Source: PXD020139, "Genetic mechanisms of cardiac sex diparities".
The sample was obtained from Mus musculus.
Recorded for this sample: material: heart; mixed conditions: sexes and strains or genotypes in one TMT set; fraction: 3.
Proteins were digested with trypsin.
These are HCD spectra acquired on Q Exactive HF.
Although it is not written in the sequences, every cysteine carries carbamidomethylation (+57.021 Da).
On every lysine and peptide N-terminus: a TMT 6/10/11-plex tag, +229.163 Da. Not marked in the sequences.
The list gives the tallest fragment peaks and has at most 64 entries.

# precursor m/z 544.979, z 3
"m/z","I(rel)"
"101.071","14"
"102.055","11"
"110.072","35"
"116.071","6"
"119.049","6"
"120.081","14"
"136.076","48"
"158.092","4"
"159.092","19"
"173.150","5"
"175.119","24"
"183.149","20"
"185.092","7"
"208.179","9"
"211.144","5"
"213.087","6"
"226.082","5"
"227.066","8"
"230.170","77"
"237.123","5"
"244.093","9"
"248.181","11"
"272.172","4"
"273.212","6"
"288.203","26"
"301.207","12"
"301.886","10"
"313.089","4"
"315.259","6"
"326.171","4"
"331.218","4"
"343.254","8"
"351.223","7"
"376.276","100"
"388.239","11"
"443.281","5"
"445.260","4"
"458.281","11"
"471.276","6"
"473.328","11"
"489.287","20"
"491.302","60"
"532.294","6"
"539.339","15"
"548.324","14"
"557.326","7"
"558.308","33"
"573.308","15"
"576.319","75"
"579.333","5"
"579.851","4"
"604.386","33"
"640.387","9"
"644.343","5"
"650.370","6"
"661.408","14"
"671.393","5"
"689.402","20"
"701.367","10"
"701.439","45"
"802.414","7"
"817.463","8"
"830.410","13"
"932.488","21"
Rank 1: ASTSLQDPLDK
Assignment confidence: 99%
Formula: C65[13C]8H123N15[15N]2O24; Intensity explained: 61%; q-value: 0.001; Source protein: Double-stranded RNA-binding protein Staufen homolog 2 (Stau2, Q8CJ67); Protein's organism: Mus musculus; Neutral mass: 1631.915 Da; Order not fixed by the main ion series: none
Explained peaks: 376.276 -> y1; 491.302 -> y2; 604.386 -> y3; 701.439 -> y4; 351.223 -> y4 2+; 301.207 -> b1; 388.239 -> b2; 489.287 -> b3; 576.319 -> b4; 689.402 -> b5; 817.463 -> b6; 932.488 -> b7; 471.276 -> b3-H2O; 558.308 -> b4-H2O; 671.393 -> b5-H2O; 273.212 -> a1; 548.324 -> a4; 661.408 -> a5; 183.149 -> int PL-CO; 185.092 -> int DP-CO; 211.144 -> int PL; 213.087 -> int DP; 244.093 -> int QD; 326.171 -> int DPL; 101.071 -> immonium Q; 230.170 -> tag ion